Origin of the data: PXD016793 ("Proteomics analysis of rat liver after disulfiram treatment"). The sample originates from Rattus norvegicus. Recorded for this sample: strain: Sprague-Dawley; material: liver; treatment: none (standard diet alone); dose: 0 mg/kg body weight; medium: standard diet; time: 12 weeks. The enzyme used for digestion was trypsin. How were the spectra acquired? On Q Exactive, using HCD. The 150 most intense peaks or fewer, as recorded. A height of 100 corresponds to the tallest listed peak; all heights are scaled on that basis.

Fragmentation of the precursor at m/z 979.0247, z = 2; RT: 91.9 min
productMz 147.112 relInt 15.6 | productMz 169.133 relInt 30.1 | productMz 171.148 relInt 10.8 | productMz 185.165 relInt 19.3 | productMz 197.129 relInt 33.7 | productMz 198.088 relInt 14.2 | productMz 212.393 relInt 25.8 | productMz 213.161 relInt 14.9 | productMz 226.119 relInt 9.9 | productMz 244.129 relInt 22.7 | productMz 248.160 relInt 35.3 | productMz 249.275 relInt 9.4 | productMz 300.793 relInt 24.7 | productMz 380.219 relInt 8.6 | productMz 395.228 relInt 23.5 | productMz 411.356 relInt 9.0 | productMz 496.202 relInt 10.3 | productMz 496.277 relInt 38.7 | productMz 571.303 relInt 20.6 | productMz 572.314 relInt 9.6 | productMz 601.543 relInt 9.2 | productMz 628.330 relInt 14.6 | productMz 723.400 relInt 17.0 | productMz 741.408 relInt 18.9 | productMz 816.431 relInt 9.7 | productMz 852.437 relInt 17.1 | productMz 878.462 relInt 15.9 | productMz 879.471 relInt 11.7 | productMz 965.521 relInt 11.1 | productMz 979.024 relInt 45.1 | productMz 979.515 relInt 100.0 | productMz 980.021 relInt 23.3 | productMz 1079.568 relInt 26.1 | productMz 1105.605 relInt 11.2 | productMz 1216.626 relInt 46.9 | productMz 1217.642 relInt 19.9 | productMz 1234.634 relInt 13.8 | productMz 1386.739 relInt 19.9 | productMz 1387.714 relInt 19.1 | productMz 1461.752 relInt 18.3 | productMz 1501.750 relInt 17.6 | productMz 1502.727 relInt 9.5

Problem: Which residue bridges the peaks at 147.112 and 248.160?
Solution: Subtraction gives 101.048, which matches the residue mass of threonine (T) (101.048).

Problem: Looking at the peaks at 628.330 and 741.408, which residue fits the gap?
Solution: A gap of 113.078 fits leucine or isoleucine (L/I), residue mass 113.084.

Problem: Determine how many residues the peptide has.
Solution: Number of residues: 17.

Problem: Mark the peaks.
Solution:
ion	m/z
y1	147.112
y2	248.160
y3	395.228
y4	496.277
y6	723.400
y7	852.437
y8	965.521
y9	1079.568
y10	1216.626
y12	1386.739
y13	1501.750
b2	213.161
b5	571.303
b6	628.330
b7	741.408
b8	878.462
b10	1105.605
b11	1234.634
b13	1461.752
a2	185.165
precursor^2	979.024
int(DK)	244.129
b8 13C	879.471

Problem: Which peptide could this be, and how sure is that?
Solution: VIDKDGIHNLENITFTK
Probability: 99%